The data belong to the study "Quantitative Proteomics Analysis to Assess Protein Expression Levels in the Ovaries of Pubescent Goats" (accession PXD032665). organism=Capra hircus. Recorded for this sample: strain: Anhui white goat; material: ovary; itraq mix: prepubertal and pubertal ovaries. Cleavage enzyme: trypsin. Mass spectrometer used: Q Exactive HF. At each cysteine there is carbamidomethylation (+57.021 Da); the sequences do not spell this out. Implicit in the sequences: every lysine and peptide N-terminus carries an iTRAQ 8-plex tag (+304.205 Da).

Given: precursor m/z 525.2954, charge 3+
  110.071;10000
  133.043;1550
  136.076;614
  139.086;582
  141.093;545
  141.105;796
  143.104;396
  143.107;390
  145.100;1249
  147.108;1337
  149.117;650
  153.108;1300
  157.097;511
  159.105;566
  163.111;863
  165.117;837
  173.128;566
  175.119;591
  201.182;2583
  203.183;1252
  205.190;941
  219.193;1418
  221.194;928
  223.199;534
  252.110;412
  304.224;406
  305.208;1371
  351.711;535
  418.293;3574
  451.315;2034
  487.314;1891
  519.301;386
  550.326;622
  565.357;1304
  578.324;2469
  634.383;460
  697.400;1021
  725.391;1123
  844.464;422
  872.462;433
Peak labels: 110.071 H immonium; 133.043 C(cam) immonium; 252.110 int. HN; 305.208 tag ion; 351.711 y_3²⁺; 418.293 b_1; 451.315 y_1; 550.326 a_2; 565.357 y_2; 578.324 b_2; 697.400 a_3; 725.391 b_3; 844.464 a_4; 872.462 b_4
Ranking: {"LCFFHNK": 0.99}
Mods: only the fixed ones
Theoretical neutral mass: 1572.8696 Da